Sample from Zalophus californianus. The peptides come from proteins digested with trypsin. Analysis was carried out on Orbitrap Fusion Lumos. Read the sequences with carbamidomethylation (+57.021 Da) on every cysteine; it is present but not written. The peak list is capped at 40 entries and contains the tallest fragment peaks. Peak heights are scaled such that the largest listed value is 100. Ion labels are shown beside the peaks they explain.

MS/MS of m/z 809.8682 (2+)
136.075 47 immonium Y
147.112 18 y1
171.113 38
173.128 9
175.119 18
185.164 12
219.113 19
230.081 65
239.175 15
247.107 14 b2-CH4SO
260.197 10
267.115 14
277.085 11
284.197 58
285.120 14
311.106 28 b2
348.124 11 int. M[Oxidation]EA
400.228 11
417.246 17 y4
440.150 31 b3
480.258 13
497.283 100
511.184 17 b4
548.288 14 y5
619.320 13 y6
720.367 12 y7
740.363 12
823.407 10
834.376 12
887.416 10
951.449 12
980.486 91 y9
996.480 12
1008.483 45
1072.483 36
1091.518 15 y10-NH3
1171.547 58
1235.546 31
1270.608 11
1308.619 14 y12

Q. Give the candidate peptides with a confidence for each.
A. YM[Oxidation]EAQPYTAMGNVK (very strong)
Probable co-eluting peptide: VALVYGQM[Oxidation]NEPPGAR/2 at m/z 809.41, with 171.113 = b2, 175.119 = y1, 284.197 = b3, 400.228 = y4, 497.283 = y5, 740.363 = y7, 1072.483 = y10, 1235.546 = y11